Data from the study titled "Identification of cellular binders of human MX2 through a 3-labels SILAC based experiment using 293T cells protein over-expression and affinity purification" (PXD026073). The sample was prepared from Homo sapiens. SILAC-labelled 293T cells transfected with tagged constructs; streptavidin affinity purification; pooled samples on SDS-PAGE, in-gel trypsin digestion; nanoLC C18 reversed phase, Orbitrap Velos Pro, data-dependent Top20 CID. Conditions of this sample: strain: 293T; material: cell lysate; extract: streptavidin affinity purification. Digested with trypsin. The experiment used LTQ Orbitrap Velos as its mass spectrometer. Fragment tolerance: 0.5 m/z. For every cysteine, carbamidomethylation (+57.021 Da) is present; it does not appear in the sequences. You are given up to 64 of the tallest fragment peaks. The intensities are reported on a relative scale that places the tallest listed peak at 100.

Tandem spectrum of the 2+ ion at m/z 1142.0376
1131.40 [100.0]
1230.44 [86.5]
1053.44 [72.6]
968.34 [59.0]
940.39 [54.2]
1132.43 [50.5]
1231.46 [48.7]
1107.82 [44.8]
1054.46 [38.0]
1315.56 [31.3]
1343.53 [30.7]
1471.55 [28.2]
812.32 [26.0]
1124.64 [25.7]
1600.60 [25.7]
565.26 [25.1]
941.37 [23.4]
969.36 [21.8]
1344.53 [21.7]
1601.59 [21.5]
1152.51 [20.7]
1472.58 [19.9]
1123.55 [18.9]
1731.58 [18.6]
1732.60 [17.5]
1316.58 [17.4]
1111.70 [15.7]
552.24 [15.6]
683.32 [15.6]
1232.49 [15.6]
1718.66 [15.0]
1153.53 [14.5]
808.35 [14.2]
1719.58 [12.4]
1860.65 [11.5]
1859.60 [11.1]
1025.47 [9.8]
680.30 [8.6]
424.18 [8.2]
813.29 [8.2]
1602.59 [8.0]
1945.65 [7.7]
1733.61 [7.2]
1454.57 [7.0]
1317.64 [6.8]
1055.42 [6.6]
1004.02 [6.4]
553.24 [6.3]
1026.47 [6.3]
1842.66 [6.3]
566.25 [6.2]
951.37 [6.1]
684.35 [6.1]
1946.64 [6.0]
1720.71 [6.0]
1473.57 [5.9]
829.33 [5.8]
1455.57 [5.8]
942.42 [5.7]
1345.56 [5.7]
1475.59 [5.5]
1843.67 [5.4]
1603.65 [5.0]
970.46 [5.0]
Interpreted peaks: 424.18 b3 | 552.24 b4 | 553.24 b4 iso1 | 565.26 y4 | 680.30 y5 | 683.32 b5 | 684.35 b5 iso1 | 808.35 y6 | 812.32 b6 | 813.29 b6 iso1 | 940.39 b7 | 941.37 b7 iso1 | 951.37 y7-NH3 | 968.34 y7 | 969.36 y7 iso1 | 1004.02 y15^2 | 1025.47 a8 | 1053.44 b8 | 1054.46 b8 iso1 | 1131.40 y8 | 1132.43 y8 iso1 | 1152.51 b9 | 1153.53 b9 iso1 | 1230.44 y9 | 1231.46 y9 iso1 | 1315.56 b10 | 1316.58 b10 iso1 | 1343.53 y10 | 1344.53 y10 iso1 | 1454.57 y11-NH3 | 1455.57 y11-NH3 iso1 | 1471.55 y11 | 1472.58 y11 iso1 | 1475.59 b11 | 1600.60 y12 | 1601.59 y12 iso1 | 1603.65 b12 | 1718.66 b13 | 1719.58 b13 iso1 | 1731.58 y13 | 1732.60 y13 iso1 | 1842.66 y14-NH3 | 1843.67 y14-NH3 iso1
Likeliest peptide: (+26)-LHFQMEQIVYCQDQVYR
Confidence: highly likely
Modified residues: an acetaldehyde adduct on the N-terminus
Theoretical neutral mass: 2282.0612 Da
Error: -0.3 ppm
Backbone bonds with an ion: 12 of 16
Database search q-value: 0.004
Species: Homo sapiens
Observed mass: 2282.061 Da
Residues whose order the peaks leave open: L1-H2, Q14-R17